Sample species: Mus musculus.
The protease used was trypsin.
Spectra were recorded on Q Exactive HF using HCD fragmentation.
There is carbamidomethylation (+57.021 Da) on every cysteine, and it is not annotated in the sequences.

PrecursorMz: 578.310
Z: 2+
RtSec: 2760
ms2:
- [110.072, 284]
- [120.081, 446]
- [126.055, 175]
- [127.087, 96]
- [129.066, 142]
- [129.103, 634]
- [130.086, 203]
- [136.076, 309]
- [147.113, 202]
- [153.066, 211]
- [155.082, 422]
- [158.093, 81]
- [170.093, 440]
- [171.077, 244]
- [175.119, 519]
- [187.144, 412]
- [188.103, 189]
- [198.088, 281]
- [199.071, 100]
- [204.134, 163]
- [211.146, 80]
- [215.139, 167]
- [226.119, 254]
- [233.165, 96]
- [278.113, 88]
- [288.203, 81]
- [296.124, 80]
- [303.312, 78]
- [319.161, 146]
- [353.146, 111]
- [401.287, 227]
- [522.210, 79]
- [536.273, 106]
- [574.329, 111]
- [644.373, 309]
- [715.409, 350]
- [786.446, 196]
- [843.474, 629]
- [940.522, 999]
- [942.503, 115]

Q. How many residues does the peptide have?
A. The peptide has 11 residues.

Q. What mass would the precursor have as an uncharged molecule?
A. Neutral mass: 1154.605 Da; formula: (m/z − 1.00728) × 2.

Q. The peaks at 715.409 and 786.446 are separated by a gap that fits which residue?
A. Delta = 71.037; match: alanine (A) (residue mass 71.037).

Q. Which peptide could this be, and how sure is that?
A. QSPGAANELLR
ID confidence: 0.99

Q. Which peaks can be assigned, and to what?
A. internal PG-CO (127.09) | internal GA (129.07) | internal PG (155.08) | y(1)-NH3 (158.09) | y(1) (175.12) | a(2) (188.10) | b(2)-H2O (198.09) | b(2)-NH3 (199.07) | internal PGA (226.12) | y(2) (288.20) | b(3)-NH3 (296.12) | b(4)-NH3 (353.15) | y(3) (401.29) | y(5) (644.37) | y(6) (715.41) | y(7) (786.45) | y(8) (843.47) | y(9) (940.52)

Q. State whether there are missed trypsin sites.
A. No, none.